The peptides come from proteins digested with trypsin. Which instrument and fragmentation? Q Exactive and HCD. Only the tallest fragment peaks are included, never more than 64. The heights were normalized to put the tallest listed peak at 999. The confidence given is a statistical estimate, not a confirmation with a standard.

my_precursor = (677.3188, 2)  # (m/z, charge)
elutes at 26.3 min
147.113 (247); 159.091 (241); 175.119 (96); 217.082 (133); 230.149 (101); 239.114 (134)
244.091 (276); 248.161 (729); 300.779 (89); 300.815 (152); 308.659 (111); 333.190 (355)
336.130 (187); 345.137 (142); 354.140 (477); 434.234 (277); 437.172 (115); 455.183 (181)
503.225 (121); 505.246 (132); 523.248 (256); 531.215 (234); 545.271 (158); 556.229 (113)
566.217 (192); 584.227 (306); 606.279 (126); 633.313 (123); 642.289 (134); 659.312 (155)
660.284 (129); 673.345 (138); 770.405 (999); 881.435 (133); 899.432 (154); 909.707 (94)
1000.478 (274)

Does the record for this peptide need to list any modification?
No modifications to list.

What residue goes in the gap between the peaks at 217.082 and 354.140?
Measured gap 137.058 versus residue mass 137.059: a match to histidine (H).

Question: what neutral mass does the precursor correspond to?
By the relation M = (m/z − 1.00728) × 2, M is 1352.623 Da.

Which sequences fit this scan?
SEHTEPPAAADTK
Conf.: 0.99

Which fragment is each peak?
| m/z | ion |
|---|---|
| 147.113 | y1 |
| 217.082 | b2 |
| 230.149 | y2-18 |
| 239.114 | int(HT) |
| 248.161 | y2 |
| 336.130 | b3-18 |
| 354.140 | b3 |
| 437.172 | b4-18 |
| 455.183 | b4 |
| 523.248 | int(PPAAAD) |
| 556.229 | a5 |
| 566.217 | b5-18 |
| 584.227 | b5 |
| 673.345 | y7 |
| 770.405 | y8 |
| 881.435 | y9-18 |
| 899.432 | y9 |
| 1000.478 | y10 |

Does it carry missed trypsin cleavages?
The peptide contains none.

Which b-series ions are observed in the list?
b2, b3, b4 and b5.

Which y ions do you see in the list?
y1, y2, y7, y8, y9 and y10.